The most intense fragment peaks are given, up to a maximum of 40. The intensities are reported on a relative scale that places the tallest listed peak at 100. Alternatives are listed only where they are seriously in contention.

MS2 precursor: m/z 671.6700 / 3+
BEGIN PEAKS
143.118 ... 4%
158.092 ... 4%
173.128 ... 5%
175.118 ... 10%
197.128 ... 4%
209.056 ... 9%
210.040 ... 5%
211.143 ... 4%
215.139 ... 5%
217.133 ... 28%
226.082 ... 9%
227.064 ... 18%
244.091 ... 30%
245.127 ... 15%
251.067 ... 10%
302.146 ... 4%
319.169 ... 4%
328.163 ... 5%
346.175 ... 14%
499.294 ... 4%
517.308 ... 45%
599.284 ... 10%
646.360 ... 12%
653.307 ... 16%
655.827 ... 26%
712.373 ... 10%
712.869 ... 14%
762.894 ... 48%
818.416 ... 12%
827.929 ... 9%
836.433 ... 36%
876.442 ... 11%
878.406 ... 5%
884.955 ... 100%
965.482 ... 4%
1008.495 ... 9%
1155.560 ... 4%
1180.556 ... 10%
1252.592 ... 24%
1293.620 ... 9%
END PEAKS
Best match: DQPFTILYRDMDVVSGR as its M+1 isotope, probability 0.90
PTMs: none; Formula: C88H138N24O28S; From protein: Fibulin-5 (FBLN5, Q9UBX5); Taxon: Homo sapiens; Measured neutral mass: 2011.988 Da (M+1 peak); Order not fixed by the main ion series: D1-Q2, Y8-R9, D10-D12, S15-G16
Peak labels: {"158.092": "y(1)-NH3", "175.118": "y(1)", "197.128": "TI-H2O internal", "215.139": "TI internal", "217.133": "PF-CO internal", "226.082": "b(2)-H2O", "227.064": "b(2)-NH3", "244.091": "b(2)", "245.127": "PF internal", "302.146": "y(3)-NH3", "319.169": "y(3)", "328.163": "PFT-H2O internal", "346.175": "PFT internal", "499.294": "y(5)-H2O", "517.308": "y(5)", "599.284": "y(10)++", "655.827": "y(11)++", "712.373": "y(12)++", "712.869": "y(12)++ iso1", "762.894": "y(13)++", "827.929": "y(14)-NH3++", "836.433": "y(14)++", "876.442": "y(15)-NH3++", "878.406": "y(8)", "884.955": "y(15)++", "1180.556": "y(10)-NH3", "1293.620": "y(11)-NH3"}

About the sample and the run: In terms of species, the sample is from Homo sapiens. Sample details: material: colon mucosa biopsy (sigmoid); clinical group: ulcerative colitis (non-inflamed tissue); method: nanoLC C18, Q Exactive Plus, positive DDA, label-free. Cleavage enzyme: trypsin. The fragmentation method was HCD.